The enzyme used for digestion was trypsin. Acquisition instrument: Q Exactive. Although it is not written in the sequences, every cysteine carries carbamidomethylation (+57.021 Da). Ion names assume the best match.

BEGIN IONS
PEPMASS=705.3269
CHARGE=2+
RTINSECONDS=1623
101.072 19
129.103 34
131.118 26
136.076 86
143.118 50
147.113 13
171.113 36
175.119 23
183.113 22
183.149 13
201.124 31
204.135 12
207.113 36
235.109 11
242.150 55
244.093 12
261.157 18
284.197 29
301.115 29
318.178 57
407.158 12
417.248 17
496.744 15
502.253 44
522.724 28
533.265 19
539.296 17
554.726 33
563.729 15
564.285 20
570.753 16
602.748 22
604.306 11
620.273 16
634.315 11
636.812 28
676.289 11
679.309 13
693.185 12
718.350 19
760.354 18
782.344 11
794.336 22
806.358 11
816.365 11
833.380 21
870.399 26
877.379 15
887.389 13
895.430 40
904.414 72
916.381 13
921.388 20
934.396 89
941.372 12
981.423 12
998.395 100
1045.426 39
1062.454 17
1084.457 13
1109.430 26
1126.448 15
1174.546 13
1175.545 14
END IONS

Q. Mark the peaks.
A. 147.113: y(1), 204.135: y(2), 261.157: y(3), 318.178: y(4), 417.248: y(5), 564.285: y(6), 679.309: y(7), 794.336: y(8), 941.372: y(9), 998.395: y(10), 1126.448: y(11), 563.729: y(11)²⁺, 620.273: y(12)²⁺, 171.113: b(2), 284.197: b(3), 129.103: y(1)-H2O, 877.379: y(9)-CH4SO, 934.396: y(10)-CH4SO, 1062.454: y(11)-CH4SO, 1109.430: y(11)-NH3, 554.726: y(11)-H2O²⁺, 1175.545: y(12)-CH4SO, 143.118: a(2), 101.072: imm Q

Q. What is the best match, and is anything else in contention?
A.
  GIIQGM[Oxidation]DDM[Oxidation]VGGGK: high